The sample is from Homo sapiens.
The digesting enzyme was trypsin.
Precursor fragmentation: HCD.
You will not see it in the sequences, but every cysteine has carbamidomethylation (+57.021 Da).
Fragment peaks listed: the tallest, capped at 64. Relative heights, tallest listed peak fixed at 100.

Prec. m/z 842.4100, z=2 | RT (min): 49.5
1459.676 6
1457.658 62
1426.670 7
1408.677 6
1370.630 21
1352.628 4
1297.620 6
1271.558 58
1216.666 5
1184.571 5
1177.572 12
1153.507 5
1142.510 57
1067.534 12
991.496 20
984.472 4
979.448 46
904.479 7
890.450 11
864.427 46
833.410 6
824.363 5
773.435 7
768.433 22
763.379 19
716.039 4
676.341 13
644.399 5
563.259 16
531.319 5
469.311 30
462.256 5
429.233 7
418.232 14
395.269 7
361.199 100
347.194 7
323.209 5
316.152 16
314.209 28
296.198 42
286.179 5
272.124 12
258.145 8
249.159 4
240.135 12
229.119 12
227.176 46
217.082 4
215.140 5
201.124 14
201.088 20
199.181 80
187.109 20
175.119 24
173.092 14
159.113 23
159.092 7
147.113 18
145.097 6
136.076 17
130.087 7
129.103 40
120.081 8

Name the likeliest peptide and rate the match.
IISVEYDTSLSDWR
Reliability: 0.90
Runners-up: none found

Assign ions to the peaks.
ion	m/z
y1	175.119
y2	361.199
y4	563.259
y5	676.341
y6	763.379
y7	864.427
y8	979.448
y9	1142.510
y10	1271.558
y11	1370.630
y12	1457.658
b2	227.176
b3	314.209
y11-H2O	1352.628
b3-H2O	296.198
b4-H2O	395.269
a2	199.181
prec-H2O++	833.410
int SV-CO	159.113
int SV	187.109
int IS	201.124
int DT	217.082
int VE	229.119
int SVE	316.152
int ISVE	429.233
immonium Y	136.076
immonium W	159.092

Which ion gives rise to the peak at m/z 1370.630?
The ion y11 accounts for m/z 1370.630: the last 11 residues (VEYDTSLSDWR), charge 1+.

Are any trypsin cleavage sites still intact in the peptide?
No missed sites.

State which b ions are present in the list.
b2 and b3.

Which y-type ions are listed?
y1, y2, y4, y5, y6, y7, y8, y9, y10, y11 and y12.